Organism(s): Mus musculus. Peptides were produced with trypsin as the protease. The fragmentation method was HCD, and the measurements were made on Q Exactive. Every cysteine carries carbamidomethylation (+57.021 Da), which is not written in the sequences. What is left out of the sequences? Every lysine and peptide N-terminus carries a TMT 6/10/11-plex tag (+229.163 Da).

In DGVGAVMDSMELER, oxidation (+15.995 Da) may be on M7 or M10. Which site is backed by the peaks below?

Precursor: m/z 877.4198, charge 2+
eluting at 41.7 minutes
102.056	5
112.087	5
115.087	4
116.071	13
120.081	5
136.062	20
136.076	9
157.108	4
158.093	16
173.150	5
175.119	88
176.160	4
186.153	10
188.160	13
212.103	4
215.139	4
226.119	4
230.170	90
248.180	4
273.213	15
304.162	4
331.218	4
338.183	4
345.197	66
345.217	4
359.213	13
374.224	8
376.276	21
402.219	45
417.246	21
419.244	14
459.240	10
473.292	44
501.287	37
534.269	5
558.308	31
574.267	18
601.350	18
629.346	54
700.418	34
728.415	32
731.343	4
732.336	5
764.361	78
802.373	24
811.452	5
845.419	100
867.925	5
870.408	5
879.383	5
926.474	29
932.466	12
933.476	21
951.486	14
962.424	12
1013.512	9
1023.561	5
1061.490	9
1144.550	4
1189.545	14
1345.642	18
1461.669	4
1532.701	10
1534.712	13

y6 at 764.361 and y7 at 879.383 can be matched with the modification on M7, but not with it on M10. Localized to M7: DGVGAVM[+15.9949]DSMELER.

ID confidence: secure
Labelled peaks: 102.056 [imm E], 112.087 [imm R-NH3], 157.108 [y1-H2O], 158.093 [y1-NH3], 175.119 [y1], 230.170 [tag ion], 304.162 [y2], 345.197 [b1], 374.224 [a2], 402.219 [b2], 417.246 [y3], 473.292 [a3], 501.287 [b3], 558.308 [b4], 601.350 [a5], 629.346 [b5], 700.418 [a6], 728.415 [b6], 764.361 [y6], 811.452 [b7-CH4SO], 845.419 [precursor-CH4SO++], 879.383 [y7], 926.474 [b8-CH4SO], 962.424 [y8-CH4SO], 1013.512 [b9-CH4SO], 1061.490 [y9-CH4SO], 1144.550 [b10-CH4SO], 1189.545 [y11-CH4SO], 1345.642 [y13-CH4SO]